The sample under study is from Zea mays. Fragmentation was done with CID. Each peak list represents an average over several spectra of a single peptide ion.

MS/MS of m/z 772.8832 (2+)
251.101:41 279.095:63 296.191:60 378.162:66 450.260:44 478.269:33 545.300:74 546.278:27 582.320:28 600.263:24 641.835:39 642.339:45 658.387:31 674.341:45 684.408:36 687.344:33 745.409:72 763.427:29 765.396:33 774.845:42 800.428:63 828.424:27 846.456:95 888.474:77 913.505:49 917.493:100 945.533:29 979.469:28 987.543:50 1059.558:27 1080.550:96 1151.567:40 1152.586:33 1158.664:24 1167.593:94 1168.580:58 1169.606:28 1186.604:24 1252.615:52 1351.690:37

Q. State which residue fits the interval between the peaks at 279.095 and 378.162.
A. That is a gap of 99.067, so it matches valine (V) (residue mass 99.068).

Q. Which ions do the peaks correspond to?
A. 545.30 [y4], 658.39 [y5], 745.41 [y6], 846.46 [y7], 917.49 [y8], 1080.55 [y9], 1167.59 [y10], 279.10 [b2], 378.16 [b3], 251.10 [a2], 1168.58 [y10 isotope]

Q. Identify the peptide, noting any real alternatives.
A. N(deam)YVSYATSLLQER
ID confidence: 0.99
Other candidates: nothing close

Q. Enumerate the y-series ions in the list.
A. y4, y5, y6, y7, y8, y9 and y10.

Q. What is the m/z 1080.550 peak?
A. m/z 1080.550 corresponds to y9, i.e. the last 9 residues (YATSLLQER), charge 1+.